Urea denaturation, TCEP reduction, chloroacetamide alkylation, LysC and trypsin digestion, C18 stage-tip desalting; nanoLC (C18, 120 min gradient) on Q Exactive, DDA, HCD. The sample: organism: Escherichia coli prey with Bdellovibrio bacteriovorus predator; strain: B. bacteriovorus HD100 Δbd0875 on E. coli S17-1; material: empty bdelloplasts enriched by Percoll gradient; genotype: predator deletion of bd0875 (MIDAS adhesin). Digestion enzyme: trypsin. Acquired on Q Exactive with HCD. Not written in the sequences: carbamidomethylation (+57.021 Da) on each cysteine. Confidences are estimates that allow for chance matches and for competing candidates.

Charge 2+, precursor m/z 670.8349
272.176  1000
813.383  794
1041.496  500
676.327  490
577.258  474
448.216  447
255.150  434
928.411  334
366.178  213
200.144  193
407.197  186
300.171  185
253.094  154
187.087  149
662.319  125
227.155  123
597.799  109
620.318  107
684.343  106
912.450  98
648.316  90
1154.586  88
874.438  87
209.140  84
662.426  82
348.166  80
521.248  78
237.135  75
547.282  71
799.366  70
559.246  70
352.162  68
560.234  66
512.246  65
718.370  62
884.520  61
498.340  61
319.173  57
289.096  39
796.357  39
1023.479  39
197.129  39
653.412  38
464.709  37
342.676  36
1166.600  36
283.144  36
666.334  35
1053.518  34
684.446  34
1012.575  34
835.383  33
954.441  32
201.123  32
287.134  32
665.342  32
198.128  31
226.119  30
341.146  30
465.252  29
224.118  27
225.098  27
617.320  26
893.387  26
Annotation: 272.18 (a2) | 813.38 (y7) | 1041.50 (y9) | 676.33 (y6) | 577.26 (y5) | 448.22 (y4) | 928.41 (y8) | 366.18 (internal-LDH) | 407.20 (y7 2+) | 300.17 (b2) | 253.09 (internal-DH) | 662.32 (precursor-NH3 2+) | 1154.59 (y10) | 209.14 (internal-HV-CO) | 521.25 (y9 2+) | 237.14 (internal-HV) | 559.25 (y5-H2O) | 352.16 (internal-DHV) | 560.23 (y5-NH3) | 512.25 (y9-H2O 2+) | 796.36 (y7-NH3) | 1023.48 (y9-H2O) | 464.71 (y8 2+) | 287.13 (y2-NH3) | 665.34 (b5) | 225.10 (internal-DH-CO)
Match: WILDHVEGSRE
Probability: 0.99
Could also be: nothing close
Modifications: none
Elemental formula: C59H89N17O19
Calculated monoisotopic mass: 1339.6521 Da
Matched intensity: 68%
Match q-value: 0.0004
Peptide ends: one end was not made by the enzyme